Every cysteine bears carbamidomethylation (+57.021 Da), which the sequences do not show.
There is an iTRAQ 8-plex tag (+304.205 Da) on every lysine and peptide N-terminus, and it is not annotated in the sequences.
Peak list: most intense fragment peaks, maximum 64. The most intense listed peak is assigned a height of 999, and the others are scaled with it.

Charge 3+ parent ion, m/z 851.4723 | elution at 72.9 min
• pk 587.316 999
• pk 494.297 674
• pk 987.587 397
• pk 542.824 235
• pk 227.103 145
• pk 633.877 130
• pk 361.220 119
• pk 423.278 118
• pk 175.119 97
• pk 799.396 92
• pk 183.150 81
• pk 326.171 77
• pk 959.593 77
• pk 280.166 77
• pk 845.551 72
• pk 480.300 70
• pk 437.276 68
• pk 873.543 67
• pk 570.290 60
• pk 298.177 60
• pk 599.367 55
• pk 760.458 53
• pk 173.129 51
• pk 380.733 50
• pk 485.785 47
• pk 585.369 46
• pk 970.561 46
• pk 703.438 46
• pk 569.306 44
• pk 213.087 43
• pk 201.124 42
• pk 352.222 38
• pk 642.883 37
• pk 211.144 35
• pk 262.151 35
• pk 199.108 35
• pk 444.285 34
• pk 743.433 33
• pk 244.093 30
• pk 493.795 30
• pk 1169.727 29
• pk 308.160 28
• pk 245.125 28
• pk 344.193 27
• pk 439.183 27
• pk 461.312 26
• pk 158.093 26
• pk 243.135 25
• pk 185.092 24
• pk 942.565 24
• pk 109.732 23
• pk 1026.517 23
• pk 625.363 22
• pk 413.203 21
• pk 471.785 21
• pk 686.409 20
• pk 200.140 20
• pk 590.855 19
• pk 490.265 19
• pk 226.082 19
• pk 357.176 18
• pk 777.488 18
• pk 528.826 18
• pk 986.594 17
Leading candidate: RLEGLNPLSLENLPDPEVSR, confident, 99%
Explained intensity: 90% | Backbone bonds with an ion: 15 of 19 | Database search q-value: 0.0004 | Residues the ladder does not order: L2-E3, L10-E11, N12-L13, P14-D15
Fragment ions: {"158.09": "y1-NH3", "173.13": "int. LS-CO", "175.12": "y1", "183.15": "int. PL-CO", "185.09": "int. PD-CO", "199.11": "int. PE-CO", "201.12": "int. LS", "211.14": "int. PL", "213.09": "int. PD", "226.08": "int. EN-H2O", "227.10": "int. PE", "243.14": "int. LE", "244.09": "int. EN", "245.13": "y2-NH3", "262.15": "y2", "280.17": "int. PLS-H2O", "298.18": "int. PLS", "326.17": "int. LPD", "344.19": "y3-NH3", "352.22": "b3^2", "357.18": "int. LEN", "361.22": "y3", "380.73": "b4^2", "413.20": "int. PEVS", "437.28": "b5^2", "439.18": "int. PDPE", "461.31": "b1", "485.79": "b6-NH3^2", "490.27": "y4", "494.30": "b6^2", "542.82": "b7^2", "569.31": "y5-H2O", "570.29": "y5-NH3", "587.32": "y5", "590.86": "b8-NH3^2", "599.37": "b8^2", "633.88": "b9-H2O^2", "642.88": "b9^2", "686.41": "b3-NH3", "703.44": "b3", "743.43": "b4-NH3", "760.46": "b4", "799.40": "y7", "845.55": "a5", "873.54": "b5", "959.59": "a6", "970.56": "b6-NH3", "987.59": "b6", "1026.52": "y9"}

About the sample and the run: Sample source (organism): Rattus rattus. Recorded for this sample: material: INS-1E insulinoma cells; strain: INS-1E. The peptides result from digestion with trypsin. The spectra come from LTQ Orbitrap Velos, and fragmentation was by HCD.